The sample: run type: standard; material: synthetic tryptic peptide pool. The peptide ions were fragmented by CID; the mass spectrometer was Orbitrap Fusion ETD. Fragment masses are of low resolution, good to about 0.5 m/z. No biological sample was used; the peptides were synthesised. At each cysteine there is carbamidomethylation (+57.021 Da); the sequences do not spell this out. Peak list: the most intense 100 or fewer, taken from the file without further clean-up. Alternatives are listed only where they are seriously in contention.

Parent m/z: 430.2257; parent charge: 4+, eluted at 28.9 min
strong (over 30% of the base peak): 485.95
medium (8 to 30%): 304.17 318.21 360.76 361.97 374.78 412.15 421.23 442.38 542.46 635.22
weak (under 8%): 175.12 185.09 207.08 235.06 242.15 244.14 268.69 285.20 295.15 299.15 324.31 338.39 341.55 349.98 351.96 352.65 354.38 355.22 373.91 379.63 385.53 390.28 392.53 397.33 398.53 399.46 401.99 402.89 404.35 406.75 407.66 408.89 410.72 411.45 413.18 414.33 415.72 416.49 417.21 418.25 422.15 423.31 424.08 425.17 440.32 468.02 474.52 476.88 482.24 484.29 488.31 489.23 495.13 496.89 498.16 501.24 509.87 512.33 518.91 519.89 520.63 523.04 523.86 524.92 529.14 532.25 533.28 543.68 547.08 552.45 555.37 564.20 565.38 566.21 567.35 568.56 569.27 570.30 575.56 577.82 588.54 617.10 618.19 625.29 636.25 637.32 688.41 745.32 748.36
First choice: CGKAFAISSNLSGHLR, probability 99%
Theoretical neutral mass: 1716.8730 Da
Precursor error: +0.4 ppm
Explained intensity: 40%
Bonds covered: 6 of 15
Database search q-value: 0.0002
Observed mass: 1716.874 Da
Order taken from the database: C1-A4, S9-S12, G13-R16
Peaks accounted for: 318.21 = a3 or b6^2+ | 374.78 = b7^2+ | 417.21 = b4 | 442.38 = y8^2+ | 482.24 = y4 | 485.95 = y9^2+ | 542.46 = y10^2+ | 564.20 = b5 | 565.38 = b5 isotope | 635.22 = b6 | 636.25 = b6 isotope | 748.36 = b7